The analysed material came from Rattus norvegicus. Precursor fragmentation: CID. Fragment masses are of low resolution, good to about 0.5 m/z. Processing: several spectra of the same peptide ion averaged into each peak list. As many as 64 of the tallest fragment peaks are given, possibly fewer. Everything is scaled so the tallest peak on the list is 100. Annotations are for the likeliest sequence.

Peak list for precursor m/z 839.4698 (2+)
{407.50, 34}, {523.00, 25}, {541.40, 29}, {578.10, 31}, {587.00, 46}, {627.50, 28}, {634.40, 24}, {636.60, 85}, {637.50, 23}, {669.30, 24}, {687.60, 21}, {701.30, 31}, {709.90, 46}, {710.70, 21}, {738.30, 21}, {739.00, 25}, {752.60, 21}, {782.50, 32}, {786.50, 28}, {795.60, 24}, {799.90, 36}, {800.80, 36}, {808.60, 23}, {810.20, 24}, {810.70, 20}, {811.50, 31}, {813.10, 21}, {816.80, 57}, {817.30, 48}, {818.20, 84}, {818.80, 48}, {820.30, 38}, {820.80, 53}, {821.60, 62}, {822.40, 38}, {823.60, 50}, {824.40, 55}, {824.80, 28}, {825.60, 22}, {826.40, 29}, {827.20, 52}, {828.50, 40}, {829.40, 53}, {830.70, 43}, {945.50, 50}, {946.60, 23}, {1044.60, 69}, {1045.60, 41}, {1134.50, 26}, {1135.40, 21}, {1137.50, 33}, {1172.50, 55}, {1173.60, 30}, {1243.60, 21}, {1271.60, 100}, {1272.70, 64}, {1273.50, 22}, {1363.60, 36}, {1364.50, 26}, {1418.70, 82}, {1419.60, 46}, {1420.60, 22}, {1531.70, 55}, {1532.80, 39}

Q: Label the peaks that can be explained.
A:
m/z 634.40: y5
m/z 1137.50: y9
m/z 1363.60: y11 +PE
m/z 541.40: b5
m/z 669.30: b6 +Q
m/z 782.50: b7 +L
m/z 945.50: b8 +Y
m/z 1044.60: b9 +V
m/z 1172.50: b10 +Q
m/z 587.00: b10++
m/z 1271.60: b11 +V
m/z 1418.70: b12 +F
m/z 1531.70: b13 +L
m/z 1243.60: a11
m/z 523.00: b9++ or b5-H2O
m/z 830.70: parent-H2O++
m/z 946.60: b8 iso1
m/z 1045.60: b9 iso1
m/z 1173.60: b10 iso1
m/z 1272.70: b11 iso1
m/z 1364.50: y11 iso1
m/z 1419.60: b12 iso1
m/z 1532.80: b13 iso1

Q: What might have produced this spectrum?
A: GTRPEQLYVQVFLK, confident

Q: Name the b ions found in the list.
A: b5, b6, b7, b8, b9, b10, b11, b12 and b13.

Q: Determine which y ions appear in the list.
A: y5, y9 and y11.

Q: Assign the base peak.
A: The peak at m/z 1271.60 is assigned to b11, which represents the first 11 residues (GTRPEQLYVQV), charge 1+.